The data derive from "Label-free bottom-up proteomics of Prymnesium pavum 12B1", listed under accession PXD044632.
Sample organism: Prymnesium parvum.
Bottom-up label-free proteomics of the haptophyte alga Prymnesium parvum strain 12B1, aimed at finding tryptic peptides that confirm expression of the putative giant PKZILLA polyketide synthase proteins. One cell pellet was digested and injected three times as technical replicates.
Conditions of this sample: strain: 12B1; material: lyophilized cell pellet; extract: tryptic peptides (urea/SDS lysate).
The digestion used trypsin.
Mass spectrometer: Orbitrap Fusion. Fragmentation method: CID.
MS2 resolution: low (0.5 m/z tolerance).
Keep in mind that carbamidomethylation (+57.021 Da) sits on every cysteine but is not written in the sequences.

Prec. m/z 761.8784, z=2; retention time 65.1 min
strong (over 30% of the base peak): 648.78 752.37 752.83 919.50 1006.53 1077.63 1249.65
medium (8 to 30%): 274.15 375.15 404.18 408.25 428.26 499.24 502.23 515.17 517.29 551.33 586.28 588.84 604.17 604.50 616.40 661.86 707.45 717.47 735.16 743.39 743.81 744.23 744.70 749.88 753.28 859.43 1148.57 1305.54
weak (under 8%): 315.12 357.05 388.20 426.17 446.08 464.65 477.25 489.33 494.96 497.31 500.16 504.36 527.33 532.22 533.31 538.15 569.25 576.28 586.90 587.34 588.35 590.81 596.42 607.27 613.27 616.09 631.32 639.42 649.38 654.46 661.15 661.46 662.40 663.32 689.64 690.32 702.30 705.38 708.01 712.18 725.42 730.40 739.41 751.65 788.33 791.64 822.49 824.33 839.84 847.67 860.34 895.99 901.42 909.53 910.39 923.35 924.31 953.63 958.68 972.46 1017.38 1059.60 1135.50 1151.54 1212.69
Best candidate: ICTAASPEAAYGLAK
Confidence: firm
Alternative assignments: none
Formula: C66H107N17O22S | Monoisotopic mass: 1521.7497 Da | Share of listed intensity explained: 48% | Species: Prymnesium parvum | Order not fixed by the main ion series: E8-A9, G12-L13, A14-K15
Ions assigned: [(274.15, "b2"), (375.15, "b3"), (388.20, "y4"), (428.26, "b4-H2O"), (489.33, "a5"), (499.24, "b5-H2O"), (517.29, "b5"), (551.33, "y5"), (576.28, "a6"), (586.28, "b6-H2O"), (604.17, "b6"), (616.40, "y13-H2O++"), (705.38, "y14++"), (752.83, "prec-H2O++"), (822.49, "y8"), (901.42, "b9"), (919.50, "y9"), (972.46, "b10"), (1006.53, "y10"), (1059.60, "y11-H2O"), (1077.63, "y11"), (1135.50, "b11"), (1148.57, "y12"), (1249.65, "y13"), (1305.54, "b13")]